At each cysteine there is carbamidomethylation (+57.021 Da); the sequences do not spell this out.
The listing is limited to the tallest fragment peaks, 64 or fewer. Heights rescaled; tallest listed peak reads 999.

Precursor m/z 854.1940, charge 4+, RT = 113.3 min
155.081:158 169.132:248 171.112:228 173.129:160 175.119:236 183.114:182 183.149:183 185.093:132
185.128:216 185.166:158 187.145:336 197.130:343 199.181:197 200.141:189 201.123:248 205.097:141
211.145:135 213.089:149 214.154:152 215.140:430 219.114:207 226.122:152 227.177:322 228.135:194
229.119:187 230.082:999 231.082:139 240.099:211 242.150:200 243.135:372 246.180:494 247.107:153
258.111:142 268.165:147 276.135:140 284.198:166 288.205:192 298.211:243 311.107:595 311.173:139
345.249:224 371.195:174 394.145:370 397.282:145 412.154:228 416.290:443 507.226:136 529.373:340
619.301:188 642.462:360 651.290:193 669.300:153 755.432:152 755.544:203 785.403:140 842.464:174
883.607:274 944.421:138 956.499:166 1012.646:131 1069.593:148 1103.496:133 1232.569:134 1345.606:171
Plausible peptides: {"YM(+15.99)TISGFQIEETIDRETSGNLEQLLLAVVK": 0.90}
PTMs: oxidation on M2
Cleavages seen: 12 of 29
Source protein: Annexin A5 (ANXA5, P08758)
Location: 213-242
Organism: Homo sapiens
Labelled peaks:
173.129  y3²⁺
246.180  y2
247.107  b2-CH4SO
284.198  internal LAV
311.107  b2
345.249  y3
371.195  internal QIE
394.145  b3-H2O
397.282  internal LLAV
412.154  b3
416.290  y4
507.226  b4-H2O
529.373  y5
642.462  y6
651.290  b6-H2O
669.300  b6
755.544  y7
883.607  y8
944.421  b8
1012.646  y9

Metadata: The material is from Homo sapiens. The sample: material: chorionic villus. The sample was digested using trypsin. MS used: Q Exactive.